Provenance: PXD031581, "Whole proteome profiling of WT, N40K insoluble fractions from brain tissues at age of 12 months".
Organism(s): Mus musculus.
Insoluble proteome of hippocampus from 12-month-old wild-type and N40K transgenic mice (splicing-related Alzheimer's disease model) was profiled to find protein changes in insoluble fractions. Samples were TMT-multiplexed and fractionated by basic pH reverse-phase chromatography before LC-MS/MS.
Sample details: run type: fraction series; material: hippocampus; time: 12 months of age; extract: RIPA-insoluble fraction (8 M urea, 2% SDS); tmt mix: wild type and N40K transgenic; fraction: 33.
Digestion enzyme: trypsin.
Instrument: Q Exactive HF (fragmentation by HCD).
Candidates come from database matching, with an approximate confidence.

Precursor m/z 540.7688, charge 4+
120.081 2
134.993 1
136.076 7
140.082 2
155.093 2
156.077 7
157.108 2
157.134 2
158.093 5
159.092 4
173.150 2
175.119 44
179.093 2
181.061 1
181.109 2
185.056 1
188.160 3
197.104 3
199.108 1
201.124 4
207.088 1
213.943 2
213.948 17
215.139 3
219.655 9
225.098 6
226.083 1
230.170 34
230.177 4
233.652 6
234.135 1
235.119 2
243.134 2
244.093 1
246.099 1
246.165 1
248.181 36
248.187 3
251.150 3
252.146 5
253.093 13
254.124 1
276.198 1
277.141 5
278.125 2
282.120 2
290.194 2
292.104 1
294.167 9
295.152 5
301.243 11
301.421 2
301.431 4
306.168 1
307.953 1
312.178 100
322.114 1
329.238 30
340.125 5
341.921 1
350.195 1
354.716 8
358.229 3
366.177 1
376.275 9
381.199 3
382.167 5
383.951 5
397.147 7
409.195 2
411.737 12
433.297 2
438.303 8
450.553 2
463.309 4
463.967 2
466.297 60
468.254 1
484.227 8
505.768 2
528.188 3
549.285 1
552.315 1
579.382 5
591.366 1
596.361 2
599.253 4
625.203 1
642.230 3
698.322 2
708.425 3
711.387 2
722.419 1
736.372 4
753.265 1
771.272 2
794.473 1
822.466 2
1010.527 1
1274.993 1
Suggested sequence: (tmt)-VHLENMGSHDIVDGN(deam)HR - 0.99
Modified residues: a TMT 6/10/11-plex tag on the N-terminus and deamidation on N15; Formula: C87[13C]4H143N28[15N]O30S; Calculated mass: 2159.0381 Da; Intensity explained: 68%; Bonds covered: 13 of 16; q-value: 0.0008; Observed mass: 2159.046 Da; Order not fixed by the main ion series: M6-G7, H9-D10, G14-N15
Peak assignments: y1 at 175.119; y2 at 312.178; y4 at 484.227; y5 at 599.253; y6 at 698.322; b1 at 329.238; b2 at 466.297; b2++ at 233.652; b3 at 579.382; b3++ at 290.194; b4 at 708.425; b4++ at 354.716; b5 at 822.466; b5++ at 411.737; b7 at 1010.527; b7++ at 505.768; b8++ at 549.285; b10+++ at 450.553; y1-H2O at 157.108; y1-NH3 at 158.093; y2-H2O at 294.167; y2-NH3 at 295.152; y3-H2O at 409.195; b6-H2O++ at 468.254; a1 at 301.243; a2 at 438.303; a5 at 794.473; int(SH-CO) at 197.104; int(SH-H2O) at 207.088; int(LE-CO) at 215.139; int(SH) at 225.098; int(EN-H2O) at 226.083; int(LE) at 243.134; int(EN) at 244.093; int(HL) at 251.150; int(HD) at 253.093; int(GSH) at 282.120; int(SHD-H2O) at 322.114; int(SHD) at 340.125; int(HDI) at 366.177; int(GSHD) at 397.147; tag ion at 230.170